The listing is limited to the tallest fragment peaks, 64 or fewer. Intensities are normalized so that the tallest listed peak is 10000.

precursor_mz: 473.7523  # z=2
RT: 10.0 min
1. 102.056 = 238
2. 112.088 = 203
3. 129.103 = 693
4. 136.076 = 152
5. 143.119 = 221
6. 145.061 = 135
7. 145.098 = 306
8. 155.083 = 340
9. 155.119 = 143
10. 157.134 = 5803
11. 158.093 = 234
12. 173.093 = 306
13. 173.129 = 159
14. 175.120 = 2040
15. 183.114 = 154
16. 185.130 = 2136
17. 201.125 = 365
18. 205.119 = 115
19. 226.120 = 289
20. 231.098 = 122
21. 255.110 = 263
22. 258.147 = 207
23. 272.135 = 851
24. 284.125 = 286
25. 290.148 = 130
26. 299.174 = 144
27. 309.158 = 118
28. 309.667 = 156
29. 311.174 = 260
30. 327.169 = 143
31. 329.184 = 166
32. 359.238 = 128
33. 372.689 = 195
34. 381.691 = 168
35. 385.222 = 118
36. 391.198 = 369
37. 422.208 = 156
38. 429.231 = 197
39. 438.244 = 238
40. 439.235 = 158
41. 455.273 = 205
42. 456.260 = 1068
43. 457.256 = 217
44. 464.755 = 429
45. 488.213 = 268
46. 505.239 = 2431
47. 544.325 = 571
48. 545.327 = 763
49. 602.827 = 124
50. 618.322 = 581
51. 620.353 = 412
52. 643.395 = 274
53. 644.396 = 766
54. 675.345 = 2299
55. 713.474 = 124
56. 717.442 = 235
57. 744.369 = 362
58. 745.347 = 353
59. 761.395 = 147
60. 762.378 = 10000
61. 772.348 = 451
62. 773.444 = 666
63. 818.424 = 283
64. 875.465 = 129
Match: ALSGINTDR
Confidence: 99%
Alternatives: none
Modified residues: none
Formula: C38H67N13O15
Calculated mass: 945.4880 Da
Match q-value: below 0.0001
From protein: Selenocysteine-specific elongation factor (DEACI_0437, A0A8S0W1S3)
Protein's organism: Acididesulfobacillus acetoxydans
Neutral mass: 945.490 Da
Residues the ladder does not order: none
Explained peaks: 762.378 y(7) | 157.134 a(2) | 505.239 y(4) | 675.345 y(6) | 185.130 b(2) | 175.120 y(1) | 272.135 y(2)-H2O | 618.322 y(5) | 464.755 parent-H2O(2+) | 391.198 y(3) | 201.125 int. LS | 744.369 y(7)-H2O | 745.347 y(7)-NH3 | 488.213 y(4)-NH3 | 311.174 b(4)-H2O | 158.093 y(1)-NH3 | 258.147 int. LSG | 112.088 Imm-R-NH3 | 429.231 y(8)-H2O(2+) | 372.689 y(7)-H2O(2+) | 381.691 y(7)(2+) | 329.184 b(4) | 173.129 int. LS-CO | 309.667 y(5)(2+) | 183.114 int. LS-H2O | 145.061 int. SG | 290.148 y(2) | 875.465 y(8)

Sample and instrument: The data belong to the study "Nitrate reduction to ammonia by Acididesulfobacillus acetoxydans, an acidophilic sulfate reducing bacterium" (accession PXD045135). The sample derives from Acididesulfobacillus acetoxydans. Sample conditions: strain: DSM 29876; material: cells; medium: anoxic basal medium with glycerol and yeast extract; time: mid-exponential phase; treatment: nitrate as electron acceptor (20 mM nitrate). Enzyme used for proteolysis: trypsin. The instrument in this experiment was Orbitrap Exploris 480; ions were fragmented by HCD.